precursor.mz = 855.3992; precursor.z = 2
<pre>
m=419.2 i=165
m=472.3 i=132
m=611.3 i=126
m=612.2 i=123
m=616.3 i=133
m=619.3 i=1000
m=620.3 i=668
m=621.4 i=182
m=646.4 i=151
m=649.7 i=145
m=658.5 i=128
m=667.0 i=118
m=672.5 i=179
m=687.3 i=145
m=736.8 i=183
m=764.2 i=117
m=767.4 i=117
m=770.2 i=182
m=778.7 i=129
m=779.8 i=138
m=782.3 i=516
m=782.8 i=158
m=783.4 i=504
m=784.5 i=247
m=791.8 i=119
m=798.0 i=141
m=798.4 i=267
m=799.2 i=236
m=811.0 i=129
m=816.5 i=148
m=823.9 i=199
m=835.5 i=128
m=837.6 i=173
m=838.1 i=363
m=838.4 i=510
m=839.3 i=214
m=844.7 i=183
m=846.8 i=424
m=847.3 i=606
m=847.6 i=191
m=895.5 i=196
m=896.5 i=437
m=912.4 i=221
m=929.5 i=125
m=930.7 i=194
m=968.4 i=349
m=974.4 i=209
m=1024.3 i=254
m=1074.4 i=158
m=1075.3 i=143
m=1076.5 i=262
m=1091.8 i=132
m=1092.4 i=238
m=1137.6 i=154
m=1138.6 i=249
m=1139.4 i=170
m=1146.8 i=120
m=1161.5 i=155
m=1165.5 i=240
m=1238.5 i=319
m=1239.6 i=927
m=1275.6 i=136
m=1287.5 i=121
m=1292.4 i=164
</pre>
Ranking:
1) AGEDVTNQLYSLEDR (0.99)
Calculated mass: 1708.7904 Da | Backbone bonds with an ion: 7 of 14 | From protein: histidine--tRNA ligase (AB1Y20_022429, A0AB34JIT4) | Protein's organism: Prymnesium parvum | Neutral mass: 1708.784 Da | Residues whose order the peaks leave open: A1-V5, S11-L12, E13-R15
Fragment matches: 419.2 -> y3, 472.3 -> b5, 619.3 -> y5, 687.3 -> b7, 782.3 -> y6, 798.4 -> b8-NH3, 846.8 -> prec-H2O 2+, 847.3 -> prec-NH3 2+, 895.5 -> y7, 1074.4 -> b10-NH3, 1137.6 -> y9, 1161.5 -> b11-NH3, 1238.5 -> y10

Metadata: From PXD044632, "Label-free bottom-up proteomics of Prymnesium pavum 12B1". Taxonomy: Prymnesium parvum. Sample conditions: strain: 12B1; material: lyophilized cell pellet; extract: tryptic peptides (urea/SDS lysate). enzyme=trypsin. MS2 spectra: CID, acquired on Orbitrap Fusion. MS2 resolution: low (0.5 m/z tolerance).